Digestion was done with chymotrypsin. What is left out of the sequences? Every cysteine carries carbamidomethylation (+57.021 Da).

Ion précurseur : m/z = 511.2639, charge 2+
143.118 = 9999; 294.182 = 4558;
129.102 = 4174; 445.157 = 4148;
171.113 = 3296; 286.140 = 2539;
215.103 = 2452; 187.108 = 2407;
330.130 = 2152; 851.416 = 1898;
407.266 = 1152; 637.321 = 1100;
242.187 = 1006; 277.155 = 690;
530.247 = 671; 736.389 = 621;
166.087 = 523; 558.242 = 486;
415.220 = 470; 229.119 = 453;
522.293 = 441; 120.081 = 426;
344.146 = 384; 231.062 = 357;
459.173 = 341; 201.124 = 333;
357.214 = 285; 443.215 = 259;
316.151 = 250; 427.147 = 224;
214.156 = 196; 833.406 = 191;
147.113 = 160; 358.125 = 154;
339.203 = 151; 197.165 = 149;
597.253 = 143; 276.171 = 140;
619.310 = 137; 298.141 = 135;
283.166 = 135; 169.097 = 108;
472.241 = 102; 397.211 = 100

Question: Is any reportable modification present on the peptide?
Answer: No, none.

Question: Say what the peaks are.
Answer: y1 +F (166.087) | y2 +K (294.182) | y3 +I (407.266) | y4 +D (522.293) | y5 +D (637.321) | y6 +V (736.389) | y7 +D (851.416) | b2 +GL (171.113) | b3 +D (286.140) | y2-H2O (276.171) | y2-NH3 (277.155) | y5-H2O (619.310) | y7-H2O (833.406) | b6-H2O (597.253) | a2 (143.118) | internal DV-CO (187.108) | internal LD-CO (201.124) | internal DV (215.103) | internal LD (229.119) | internal DD (231.062) | internal IK (242.187) | internal DVD (330.130) | internal DDI (344.146) | internal DIK (357.214) | internal LDVD (443.215) | internal DVDD (445.157) | internal DDIK (472.241) | imm. F (120.081)

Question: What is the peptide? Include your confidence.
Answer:
* GLDVDDIKF: 0.99

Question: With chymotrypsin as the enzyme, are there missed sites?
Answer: Count: 1. Location: after L2.